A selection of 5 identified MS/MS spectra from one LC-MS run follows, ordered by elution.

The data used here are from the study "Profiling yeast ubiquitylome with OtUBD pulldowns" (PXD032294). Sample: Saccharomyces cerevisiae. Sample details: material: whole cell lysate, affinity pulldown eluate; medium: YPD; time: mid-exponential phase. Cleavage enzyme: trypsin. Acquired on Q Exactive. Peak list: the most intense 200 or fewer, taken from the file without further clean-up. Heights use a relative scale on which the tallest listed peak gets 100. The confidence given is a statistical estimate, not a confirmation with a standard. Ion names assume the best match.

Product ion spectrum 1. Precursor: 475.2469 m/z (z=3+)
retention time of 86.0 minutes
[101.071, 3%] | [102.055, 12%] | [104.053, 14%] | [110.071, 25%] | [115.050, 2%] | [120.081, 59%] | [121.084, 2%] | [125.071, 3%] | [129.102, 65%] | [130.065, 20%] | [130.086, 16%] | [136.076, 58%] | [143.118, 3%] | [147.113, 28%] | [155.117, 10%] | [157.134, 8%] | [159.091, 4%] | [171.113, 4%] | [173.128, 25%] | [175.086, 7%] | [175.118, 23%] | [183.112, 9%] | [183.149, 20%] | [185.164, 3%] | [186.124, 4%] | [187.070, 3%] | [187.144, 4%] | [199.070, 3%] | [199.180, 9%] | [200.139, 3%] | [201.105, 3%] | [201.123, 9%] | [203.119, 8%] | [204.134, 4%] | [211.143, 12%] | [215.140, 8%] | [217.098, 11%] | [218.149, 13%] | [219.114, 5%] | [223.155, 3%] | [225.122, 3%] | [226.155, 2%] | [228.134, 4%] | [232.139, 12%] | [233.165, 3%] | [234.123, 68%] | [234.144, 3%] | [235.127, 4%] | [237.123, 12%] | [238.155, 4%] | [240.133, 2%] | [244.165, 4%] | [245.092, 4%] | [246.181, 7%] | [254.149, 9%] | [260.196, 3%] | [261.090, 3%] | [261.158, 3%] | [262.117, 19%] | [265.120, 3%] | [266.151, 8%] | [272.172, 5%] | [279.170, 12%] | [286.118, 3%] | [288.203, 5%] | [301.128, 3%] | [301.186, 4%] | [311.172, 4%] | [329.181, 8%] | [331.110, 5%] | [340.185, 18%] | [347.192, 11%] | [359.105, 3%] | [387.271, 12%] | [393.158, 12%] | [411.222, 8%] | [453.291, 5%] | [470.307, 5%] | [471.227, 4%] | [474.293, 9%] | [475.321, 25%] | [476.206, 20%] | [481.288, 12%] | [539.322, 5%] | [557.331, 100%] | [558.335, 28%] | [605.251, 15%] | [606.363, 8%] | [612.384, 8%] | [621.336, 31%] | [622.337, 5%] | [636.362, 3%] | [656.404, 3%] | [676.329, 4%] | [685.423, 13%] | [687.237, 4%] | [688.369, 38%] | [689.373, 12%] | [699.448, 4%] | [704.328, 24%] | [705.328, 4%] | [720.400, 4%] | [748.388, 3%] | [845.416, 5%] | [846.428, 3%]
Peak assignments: 621.34 = y5, 704.33 = b6, 175.12 = y1, 605.25 = b5, 104.05 = immonium M, 387.27 = y3, 102.06 = immonium E, 288.20 = y2, 470.31 = y4-CH4SO, 622.34 = y5 iso1, 720.40 = y6, 705.33 = b6 iso1, 676.33 = a6, 311.17 = y5++, 656.40 = y6-CH4SO
Proposed peptide: KMESEVVSM(ox)VLR (confidence 0.90)

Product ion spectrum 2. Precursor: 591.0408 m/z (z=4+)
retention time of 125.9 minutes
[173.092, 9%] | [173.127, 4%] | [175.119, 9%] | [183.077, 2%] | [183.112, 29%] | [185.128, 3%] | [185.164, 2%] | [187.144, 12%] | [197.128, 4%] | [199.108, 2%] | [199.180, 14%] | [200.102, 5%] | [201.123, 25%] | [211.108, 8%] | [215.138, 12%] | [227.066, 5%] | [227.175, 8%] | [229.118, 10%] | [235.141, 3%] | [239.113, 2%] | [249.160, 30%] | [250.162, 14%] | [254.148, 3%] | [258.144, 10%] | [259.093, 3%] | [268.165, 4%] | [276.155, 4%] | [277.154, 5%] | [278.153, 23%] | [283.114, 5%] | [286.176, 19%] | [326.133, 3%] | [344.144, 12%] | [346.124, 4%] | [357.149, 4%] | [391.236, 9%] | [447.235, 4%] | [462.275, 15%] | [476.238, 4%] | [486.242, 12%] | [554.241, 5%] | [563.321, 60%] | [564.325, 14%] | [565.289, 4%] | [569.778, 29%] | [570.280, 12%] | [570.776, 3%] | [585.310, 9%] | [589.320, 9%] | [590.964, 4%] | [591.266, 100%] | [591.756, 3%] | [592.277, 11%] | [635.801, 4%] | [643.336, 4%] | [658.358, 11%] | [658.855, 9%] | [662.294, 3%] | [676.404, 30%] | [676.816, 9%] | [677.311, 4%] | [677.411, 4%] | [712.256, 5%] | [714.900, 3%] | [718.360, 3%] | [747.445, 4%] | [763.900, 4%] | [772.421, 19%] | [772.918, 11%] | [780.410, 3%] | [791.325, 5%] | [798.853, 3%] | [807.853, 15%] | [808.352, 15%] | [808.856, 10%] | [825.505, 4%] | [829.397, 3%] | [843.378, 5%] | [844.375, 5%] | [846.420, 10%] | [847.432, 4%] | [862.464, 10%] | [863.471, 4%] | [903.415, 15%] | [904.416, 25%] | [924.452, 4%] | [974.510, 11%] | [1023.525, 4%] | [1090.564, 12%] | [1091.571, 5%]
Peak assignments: 563.32 = y5, 676.40 = y6, 569.78 = b11++, 278.15 = y2, 286.18 = int. AIT, 462.28 = y4, 807.85 = b15++, 808.35 = b15++ iso1, 564.33 = y5 iso1, 570.28 = b11++ iso1, 862.46 = y8, 808.86 = b15++ iso2, 676.82 = b13-H2O++, 391.24 = y3, 843.38 = b16++, 346.12 = int. TED, 268.17 = int. AIT-H2O, 863.47 = y8 iso1, 747.45 = y7, 677.41 = y6 iso1, 1023.53 = b10, 924.45 = b9, 798.85 = b15-H2O++, 199.11 = b2-NH3
Proposed peptide: KSAGLENSHVDMTEDAITALMK (confidence 0.90)

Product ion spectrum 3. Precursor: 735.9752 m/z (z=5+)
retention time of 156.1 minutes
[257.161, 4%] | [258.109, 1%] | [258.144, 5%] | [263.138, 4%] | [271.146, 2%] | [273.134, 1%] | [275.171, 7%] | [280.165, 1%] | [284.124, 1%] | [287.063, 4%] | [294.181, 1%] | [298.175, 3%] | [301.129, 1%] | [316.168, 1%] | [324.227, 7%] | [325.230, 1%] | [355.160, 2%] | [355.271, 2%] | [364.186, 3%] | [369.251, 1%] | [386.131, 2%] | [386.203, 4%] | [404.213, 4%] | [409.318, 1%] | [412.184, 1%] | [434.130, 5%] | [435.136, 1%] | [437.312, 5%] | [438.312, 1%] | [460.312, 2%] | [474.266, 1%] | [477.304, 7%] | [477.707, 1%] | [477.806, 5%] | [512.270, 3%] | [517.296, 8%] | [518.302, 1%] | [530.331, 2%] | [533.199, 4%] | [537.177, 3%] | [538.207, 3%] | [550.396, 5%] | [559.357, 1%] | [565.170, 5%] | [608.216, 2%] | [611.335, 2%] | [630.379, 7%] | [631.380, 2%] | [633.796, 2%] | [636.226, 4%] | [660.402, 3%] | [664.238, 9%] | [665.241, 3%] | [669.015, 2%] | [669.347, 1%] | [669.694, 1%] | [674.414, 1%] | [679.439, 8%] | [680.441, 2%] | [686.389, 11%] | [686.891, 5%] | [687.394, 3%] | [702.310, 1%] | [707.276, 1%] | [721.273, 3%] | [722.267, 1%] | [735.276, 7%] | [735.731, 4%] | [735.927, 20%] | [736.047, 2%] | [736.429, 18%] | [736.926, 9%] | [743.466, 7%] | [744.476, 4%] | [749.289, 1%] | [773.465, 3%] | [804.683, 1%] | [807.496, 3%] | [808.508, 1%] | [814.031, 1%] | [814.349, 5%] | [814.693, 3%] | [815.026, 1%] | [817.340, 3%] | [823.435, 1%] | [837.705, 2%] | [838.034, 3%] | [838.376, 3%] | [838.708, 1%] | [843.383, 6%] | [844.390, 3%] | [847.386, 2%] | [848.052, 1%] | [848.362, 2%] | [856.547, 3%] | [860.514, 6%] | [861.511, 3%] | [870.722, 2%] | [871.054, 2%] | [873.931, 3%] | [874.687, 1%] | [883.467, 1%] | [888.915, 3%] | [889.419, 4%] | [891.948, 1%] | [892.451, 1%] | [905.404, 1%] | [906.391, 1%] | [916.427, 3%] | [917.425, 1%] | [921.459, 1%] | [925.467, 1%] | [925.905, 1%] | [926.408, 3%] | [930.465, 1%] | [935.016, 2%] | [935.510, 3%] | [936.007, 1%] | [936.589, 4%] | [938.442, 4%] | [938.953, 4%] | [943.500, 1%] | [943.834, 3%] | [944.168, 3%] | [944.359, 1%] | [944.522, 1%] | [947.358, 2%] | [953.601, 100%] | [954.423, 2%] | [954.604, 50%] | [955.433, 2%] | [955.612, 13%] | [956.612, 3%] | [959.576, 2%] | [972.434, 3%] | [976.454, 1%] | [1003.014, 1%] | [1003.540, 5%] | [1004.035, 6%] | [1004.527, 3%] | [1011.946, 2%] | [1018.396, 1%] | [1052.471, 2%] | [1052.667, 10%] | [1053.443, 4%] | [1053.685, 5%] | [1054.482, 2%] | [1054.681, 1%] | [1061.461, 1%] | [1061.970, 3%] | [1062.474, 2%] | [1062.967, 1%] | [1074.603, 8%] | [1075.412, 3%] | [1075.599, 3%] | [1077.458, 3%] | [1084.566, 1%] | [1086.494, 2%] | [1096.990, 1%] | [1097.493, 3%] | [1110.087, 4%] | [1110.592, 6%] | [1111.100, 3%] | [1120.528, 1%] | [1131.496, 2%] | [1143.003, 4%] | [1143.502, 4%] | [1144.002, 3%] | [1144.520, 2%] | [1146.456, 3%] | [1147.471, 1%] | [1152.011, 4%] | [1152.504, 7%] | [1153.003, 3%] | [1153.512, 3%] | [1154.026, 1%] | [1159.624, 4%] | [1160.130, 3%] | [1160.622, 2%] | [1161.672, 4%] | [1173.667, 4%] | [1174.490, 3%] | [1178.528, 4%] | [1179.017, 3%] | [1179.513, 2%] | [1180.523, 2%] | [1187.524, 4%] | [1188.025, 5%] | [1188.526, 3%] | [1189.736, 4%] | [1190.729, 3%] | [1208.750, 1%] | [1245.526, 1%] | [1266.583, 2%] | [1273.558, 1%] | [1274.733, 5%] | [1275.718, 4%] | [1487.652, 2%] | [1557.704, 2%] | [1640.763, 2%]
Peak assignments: 953.60 = y8, 954.60 = y8 iso1, 955.61 = y8 iso2, 1052.67 = y9, 679.44 = int. PLLLLE, 517.30 = y4, 743.47 = y6, 324.23 = int. PLL, 630.38 = y5, 275.17 = y2, 477.30 = y8++, 1004.04 = y17++ iso1, 1110.59 = y19++ iso1, 1003.54 = y17++, 437.31 = int. PLLL, 477.81 = y8++ iso1, 565.17 = int. MFC(mmts)H, 434.13 = int. FC(mmts)H, 258.14 = y2-NH3, 550.40 = int. PLLLL, 1159.62 = y20++, 386.20 = y3-H2O, 287.06 = int. C(mmts)H, 404.21 = y3, 1110.09 = y19++, 257.16 = y2-H2O, 936.59 = y8-NH3, 744.48 = y6 iso1, 1189.74 = y10, 533.20 = int. FC(mmts)HV, 943.83 = y25+++ iso1, 1160.13 = y20++ iso1, 1111.10 = y19++ iso2, 956.61 = y8 iso3, 856.55 = y7, 944.17 = y25+++ iso2, 935.51 = y16++ iso1, 1004.53 = y17++ iso2, 680.44 = int. PLLLLE iso1, 355.16 = int. PEQ, 386.13 = int. C(mmts)HV, 631.38 = y5 iso1, 935.02 = y16++, 1160.62 = y20++ iso2, 848.36 = b7, 518.30 = y4 iso1, 749.29 = b6, 943.50 = y25+++, 316.17 = b3, 325.23 = int. PLL iso1, 412.18 = int. GPEQ, 435.14 = int. FC(mmts)H iso1, 438.31 = int. PLLL iso1, 301.13 = int. YH, 936.01 = y16++ iso2, 258.11 = int. EQ, 284.12 = int. GPE, 273.13 = int. YH-CO
Proposed peptide: IAMFC(mmts)HVGPEQVVNVHDVNSTYHVPLLLLEQK (confidence 0.99)

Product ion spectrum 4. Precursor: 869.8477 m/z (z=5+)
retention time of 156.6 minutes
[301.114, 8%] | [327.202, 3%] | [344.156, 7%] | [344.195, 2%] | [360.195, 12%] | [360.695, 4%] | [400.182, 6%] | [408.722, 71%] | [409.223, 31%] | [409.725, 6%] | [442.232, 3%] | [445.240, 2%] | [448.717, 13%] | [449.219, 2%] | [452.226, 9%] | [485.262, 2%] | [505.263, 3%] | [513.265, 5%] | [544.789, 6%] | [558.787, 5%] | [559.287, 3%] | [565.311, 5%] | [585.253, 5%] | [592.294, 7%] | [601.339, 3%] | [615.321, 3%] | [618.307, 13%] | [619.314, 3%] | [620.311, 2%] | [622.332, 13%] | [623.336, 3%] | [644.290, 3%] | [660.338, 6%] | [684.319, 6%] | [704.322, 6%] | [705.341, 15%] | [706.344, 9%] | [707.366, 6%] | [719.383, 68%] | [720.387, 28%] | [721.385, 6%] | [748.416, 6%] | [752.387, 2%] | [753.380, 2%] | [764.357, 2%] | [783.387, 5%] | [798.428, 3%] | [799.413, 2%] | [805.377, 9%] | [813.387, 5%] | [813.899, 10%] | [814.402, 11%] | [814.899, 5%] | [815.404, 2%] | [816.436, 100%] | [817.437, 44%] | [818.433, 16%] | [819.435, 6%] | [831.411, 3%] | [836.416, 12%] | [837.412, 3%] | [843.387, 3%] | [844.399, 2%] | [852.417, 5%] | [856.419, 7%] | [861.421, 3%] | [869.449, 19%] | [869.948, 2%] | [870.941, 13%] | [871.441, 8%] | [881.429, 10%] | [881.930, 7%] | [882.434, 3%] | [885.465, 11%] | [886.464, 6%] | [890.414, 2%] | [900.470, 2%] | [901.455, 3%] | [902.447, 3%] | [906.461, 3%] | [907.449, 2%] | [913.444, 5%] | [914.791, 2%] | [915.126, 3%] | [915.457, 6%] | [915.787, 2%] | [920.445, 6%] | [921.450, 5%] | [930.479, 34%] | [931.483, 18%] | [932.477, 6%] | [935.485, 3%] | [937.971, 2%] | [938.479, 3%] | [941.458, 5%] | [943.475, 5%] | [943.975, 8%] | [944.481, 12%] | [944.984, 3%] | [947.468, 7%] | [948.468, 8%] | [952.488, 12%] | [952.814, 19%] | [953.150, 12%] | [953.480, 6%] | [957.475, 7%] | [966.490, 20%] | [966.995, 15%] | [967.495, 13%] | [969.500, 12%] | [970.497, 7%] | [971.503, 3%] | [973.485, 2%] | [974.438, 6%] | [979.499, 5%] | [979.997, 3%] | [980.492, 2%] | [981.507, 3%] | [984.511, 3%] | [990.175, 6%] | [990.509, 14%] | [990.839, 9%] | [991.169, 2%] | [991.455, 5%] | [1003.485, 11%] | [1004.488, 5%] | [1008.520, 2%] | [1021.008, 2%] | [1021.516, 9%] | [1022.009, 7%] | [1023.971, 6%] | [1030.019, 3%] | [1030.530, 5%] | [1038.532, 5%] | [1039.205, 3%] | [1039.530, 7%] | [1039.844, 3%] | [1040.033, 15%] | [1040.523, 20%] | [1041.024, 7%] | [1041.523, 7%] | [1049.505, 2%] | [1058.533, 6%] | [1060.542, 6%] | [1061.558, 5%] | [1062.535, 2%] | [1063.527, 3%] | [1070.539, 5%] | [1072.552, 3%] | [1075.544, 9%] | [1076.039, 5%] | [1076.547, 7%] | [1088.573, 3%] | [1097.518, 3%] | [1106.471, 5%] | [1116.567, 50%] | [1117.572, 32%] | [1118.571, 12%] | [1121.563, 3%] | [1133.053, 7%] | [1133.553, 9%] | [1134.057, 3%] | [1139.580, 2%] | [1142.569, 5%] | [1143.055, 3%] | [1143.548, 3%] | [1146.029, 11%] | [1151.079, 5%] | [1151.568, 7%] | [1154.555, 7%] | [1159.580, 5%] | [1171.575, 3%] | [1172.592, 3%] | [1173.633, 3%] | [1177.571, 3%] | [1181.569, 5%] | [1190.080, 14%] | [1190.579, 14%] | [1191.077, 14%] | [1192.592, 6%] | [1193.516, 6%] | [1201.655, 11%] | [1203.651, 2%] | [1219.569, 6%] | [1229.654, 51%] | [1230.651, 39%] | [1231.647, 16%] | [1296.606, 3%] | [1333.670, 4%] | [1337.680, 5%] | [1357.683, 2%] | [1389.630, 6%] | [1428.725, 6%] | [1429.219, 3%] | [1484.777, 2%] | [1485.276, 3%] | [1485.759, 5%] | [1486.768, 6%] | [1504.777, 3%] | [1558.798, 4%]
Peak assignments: 816.44 = y8, 408.72 = y8++, 719.38 = y7, 1229.65 = b10, 1116.57 = b9, 817.44 = y8 iso1, 1230.65 = b10 iso1, 930.48 = y9, 1117.57 = b9 iso1, 409.22 = y8++ iso1, 720.39 = y7 iso1, 952.81 = b24+++ iso1, 931.48 = y9 iso1, 1231.65 = b10 iso2, 990.51 = b25+++ iso1, 622.33 = y6, 360.20 = y7++, 952.49 = b24+++, 969.50 = b8, 953.15 = b24+++ iso2, 1118.57 = b9 iso2, 1201.66 = a10, 452.23 = y4, 990.84 = b25+++ iso2, 948.47 = b16-NH3++, 1039.53 = y28+++, 970.50 = b8 iso1, 344.16 = int. TQN, 856.42 = b7, 990.18 = b25+++, 953.48 = b24+++ iso3, 1058.53 = y10, 409.73 = y8++ iso2, 684.32 = int. PETQEV, 915.46 = b23+++ iso2, 721.39 = y7 iso2, 913.44 = y9-NH3, 585.25 = int. PETQE, 558.79 = b9++, 1142.57 = y11-NH3, 1159.58 = y11, 565.31 = y5, 360.70 = y7++ iso1, 1558.80 = y28++, 1485.28 = b25++ iso1, 623.34 = y6 iso1, 559.29 = b9++ iso1, 1088.57 = a9, 915.13 = b23+++ iso1, 1039.21 = b26+++, 971.50 = b8 iso2, 1484.78 = b25++, 914.79 = b23+++, 907.45 = b15++, 915.79 = b23+++ iso3, 799.41 = y8-NH3, 991.17 = b25+++ iso3, 973.49 = y18-NH3++
Proposed peptide: LLDDNRELFIPETQEVVHPHPDFLLFATQNPPGIYGGR (confidence 0.90)

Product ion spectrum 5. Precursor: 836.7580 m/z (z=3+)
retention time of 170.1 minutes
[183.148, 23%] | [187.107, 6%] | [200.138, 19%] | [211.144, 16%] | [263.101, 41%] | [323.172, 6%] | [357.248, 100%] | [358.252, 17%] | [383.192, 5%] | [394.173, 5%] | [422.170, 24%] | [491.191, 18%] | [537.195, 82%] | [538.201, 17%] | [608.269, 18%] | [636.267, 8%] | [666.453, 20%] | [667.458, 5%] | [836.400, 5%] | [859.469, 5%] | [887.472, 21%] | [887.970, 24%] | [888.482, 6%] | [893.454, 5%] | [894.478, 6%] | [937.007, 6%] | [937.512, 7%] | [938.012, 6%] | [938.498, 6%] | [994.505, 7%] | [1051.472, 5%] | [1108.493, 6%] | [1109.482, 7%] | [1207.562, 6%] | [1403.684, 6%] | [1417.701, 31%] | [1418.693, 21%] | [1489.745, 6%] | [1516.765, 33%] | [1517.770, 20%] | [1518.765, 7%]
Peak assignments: 357.25 = y3, 537.20 = b4, 263.10 = int. FD, 887.97 = y16++ iso1, 422.17 = b3, 183.15 = int. IP-CO, 887.47 = y16++, 666.45 = y6, 608.27 = a5, 538.20 = b4 iso1, 358.25 = y3 iso1, 211.14 = int. IP, 636.27 = b5, 937.51 = y17++ iso1, 187.11 = int. SV, 937.01 = y17++, 938.01 = y17++ iso2, 394.17 = a3, 667.46 = y6 iso1
Proposed peptide: (pyro)-QYFDVVGPSVFSC(mmts)LRDPVIPIK (confidence 0.90)